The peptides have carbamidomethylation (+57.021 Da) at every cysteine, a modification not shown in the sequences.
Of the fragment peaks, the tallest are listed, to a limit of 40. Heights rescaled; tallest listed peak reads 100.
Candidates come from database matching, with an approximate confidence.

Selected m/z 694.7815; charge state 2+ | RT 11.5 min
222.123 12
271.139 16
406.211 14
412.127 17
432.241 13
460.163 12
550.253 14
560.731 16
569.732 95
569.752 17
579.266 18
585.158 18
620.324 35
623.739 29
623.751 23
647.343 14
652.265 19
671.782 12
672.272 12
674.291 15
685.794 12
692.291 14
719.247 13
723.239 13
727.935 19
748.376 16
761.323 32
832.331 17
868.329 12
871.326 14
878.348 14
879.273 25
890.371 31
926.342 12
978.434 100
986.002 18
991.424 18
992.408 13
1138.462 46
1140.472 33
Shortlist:
1) SYCN[+0.9840]DQSTGDIK, medium
Measured neutral mass: 1387.548 Da
Marked peaks: [(432.241, "y4"), (620.324, "y6"), (748.376, "y7"), (978.434, "y9"), (1138.462, "y10"), (569.732, "y10²⁺"), (560.731, "y10-H2O²⁺")]

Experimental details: Biological source: Homo sapiens. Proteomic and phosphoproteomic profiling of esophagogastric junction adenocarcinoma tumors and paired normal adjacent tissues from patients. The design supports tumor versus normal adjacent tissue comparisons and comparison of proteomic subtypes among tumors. The sample: material: esophagogastric junction tissue. The digestion used trypsin. The data come from autoflex.